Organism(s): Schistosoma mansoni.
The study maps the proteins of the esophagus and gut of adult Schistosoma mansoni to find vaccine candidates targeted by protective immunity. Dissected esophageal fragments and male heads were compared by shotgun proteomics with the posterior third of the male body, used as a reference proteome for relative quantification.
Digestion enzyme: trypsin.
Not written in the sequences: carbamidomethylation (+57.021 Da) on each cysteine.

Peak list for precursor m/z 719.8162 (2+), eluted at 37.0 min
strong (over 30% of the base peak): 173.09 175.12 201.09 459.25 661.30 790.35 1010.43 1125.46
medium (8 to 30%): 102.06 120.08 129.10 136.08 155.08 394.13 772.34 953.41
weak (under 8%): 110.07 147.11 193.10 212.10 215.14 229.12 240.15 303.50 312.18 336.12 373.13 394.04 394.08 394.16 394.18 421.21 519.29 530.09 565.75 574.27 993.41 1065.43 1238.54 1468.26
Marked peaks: 175.12 y1 +R; 312.18 y2 +H; 459.25 y3 +F; 574.27 y4 +D; 661.30 y5 +S; 790.35 y6 +E; 953.41 y7 +Y; 1010.43 y8 +G; 1125.46 y9 +D; 1238.54 y10 +I; 201.09 b2 +AE; 772.34 y6-18; 993.41 y8-17; 173.09 a2; 229.12 internal-ID; 336.12 internal-DGY; 102.06 imm. E; 110.07 imm. H; 120.08 imm. F; 136.08 imm. Y
Putative peptide: AEIDGYESDFHR
Match probability: 0.99
Modifications: none | Explained intensity: 85% | Bonds covered: 10 of 11